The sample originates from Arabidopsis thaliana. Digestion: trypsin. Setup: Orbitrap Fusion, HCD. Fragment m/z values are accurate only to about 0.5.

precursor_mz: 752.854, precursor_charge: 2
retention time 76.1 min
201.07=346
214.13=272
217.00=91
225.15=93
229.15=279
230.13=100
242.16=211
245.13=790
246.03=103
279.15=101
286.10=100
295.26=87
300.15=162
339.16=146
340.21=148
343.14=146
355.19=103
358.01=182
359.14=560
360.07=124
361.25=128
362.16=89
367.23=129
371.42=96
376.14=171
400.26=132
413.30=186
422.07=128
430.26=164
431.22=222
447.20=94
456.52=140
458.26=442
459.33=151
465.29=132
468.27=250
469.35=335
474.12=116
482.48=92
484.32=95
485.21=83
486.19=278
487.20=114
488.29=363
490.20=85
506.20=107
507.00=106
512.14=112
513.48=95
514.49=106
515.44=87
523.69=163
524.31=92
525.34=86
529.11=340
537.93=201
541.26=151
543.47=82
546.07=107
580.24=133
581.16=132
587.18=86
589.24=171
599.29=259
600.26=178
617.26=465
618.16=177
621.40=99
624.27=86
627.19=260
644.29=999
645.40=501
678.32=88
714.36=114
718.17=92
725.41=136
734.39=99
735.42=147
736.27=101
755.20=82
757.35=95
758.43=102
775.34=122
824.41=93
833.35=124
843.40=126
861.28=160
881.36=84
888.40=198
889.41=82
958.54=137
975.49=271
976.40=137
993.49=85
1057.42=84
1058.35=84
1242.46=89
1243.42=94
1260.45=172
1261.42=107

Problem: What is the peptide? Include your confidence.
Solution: {"QIDEMPM(+15.99)NVADLI": 0.99}

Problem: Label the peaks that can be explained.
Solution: 214.13 (a2), 225.15 (b2-17), 242.16 (b2), 245.13 (y2), 339.16 (b3-18), 340.21 (b3-17), 431.22 (y4), 458.26 (a4), 468.27 (b4-18), 486.19 (b4), 487.20 (b4 M+1), 589.24 (a5), 599.29 (b5-18), 617.26 (b5), 618.16 (b5 M+1), 644.29 (y6), 645.40 (y6 M+1), 714.36 (b6), 861.28 (b7), 888.40 (y8), 889.41 (y8 M+1), 1057.42 (b9-17), 1242.46 (b11-18), 1243.42 (b11-17), 1260.45 (b11), 1261.42 (b11 M+1)

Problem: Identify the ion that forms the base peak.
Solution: At m/z 644.29 the ion is y6, which denotes the last 6 residues (NVADLI), charge 1+.